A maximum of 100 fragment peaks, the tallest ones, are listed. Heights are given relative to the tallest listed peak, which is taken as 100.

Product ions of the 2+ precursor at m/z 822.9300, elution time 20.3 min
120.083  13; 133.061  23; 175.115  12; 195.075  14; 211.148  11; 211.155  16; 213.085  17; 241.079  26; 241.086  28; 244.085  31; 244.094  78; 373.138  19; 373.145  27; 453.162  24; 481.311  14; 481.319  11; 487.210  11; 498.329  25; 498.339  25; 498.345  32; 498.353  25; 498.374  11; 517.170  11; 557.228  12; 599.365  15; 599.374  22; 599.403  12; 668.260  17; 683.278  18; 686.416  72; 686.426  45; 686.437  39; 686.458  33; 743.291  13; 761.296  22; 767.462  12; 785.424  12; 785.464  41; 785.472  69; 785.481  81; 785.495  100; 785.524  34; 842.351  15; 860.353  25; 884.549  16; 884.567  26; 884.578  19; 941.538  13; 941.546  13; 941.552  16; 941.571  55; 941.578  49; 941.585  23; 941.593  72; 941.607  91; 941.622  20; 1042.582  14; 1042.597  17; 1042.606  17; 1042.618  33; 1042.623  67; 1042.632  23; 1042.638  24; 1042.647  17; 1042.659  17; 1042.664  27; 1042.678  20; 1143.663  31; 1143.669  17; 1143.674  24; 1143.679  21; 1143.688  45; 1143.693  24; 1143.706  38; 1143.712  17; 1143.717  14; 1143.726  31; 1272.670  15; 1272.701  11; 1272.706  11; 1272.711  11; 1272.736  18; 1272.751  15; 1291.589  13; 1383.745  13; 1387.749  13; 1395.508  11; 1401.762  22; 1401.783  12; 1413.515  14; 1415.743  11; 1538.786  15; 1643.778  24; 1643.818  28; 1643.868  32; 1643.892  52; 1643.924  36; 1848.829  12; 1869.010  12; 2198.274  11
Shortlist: {"DQEETTGVVSTPLIR": 0.99}
Molecular formula: C69H117N19O27
Share of listed intensity explained: 24%
Cleavages seen: 11 of 14
Protein match: HLA class II histocompatibility antigen, DQ beta 1 chain (HLA-DQB1, P01920)
Organism: Homo sapiens
Marked peaks: y1 +R at 175.115; y4 +PLI at 498.339; y5 +T at 599.374; y6 +S at 686.416; y7 +V at 785.481; y8 +V at 884.549; y9 +G at 941.578; y10 +T at 1042.623; y11 +T at 1143.674; y12 +E at 1272.711; y13 +E at 1401.762; b2 +DQ at 244.094; b3 +E at 373.138; b7 at 761.296; b8 +V at 860.353; y4-NH3 at 481.311; y7-H2O at 767.462; y13-H2O at 1383.745; b7-H2O at 743.291; b8-H2O at 842.351

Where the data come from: Material from Homo sapiens was analysed. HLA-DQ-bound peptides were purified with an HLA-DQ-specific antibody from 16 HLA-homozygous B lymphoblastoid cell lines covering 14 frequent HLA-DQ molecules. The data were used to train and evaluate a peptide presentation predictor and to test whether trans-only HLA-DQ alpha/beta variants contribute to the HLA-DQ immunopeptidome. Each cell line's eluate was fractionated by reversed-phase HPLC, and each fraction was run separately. Sample conditions: run type: fraction series; strain: IHW09075; material: HLA-homozygous B lymphoblastoid cells; medium: RPMI with 15% fetal bovine serum and sodium pyruvate; extract: HLA-DQ-bound peptides (SPVL3 antibody affinity eluate); fraction: RP-HPLC fraction 21. Was there a digestion step? No, the peptides were measured without protease treatment. The peptides were measured on TripleTOF 5600.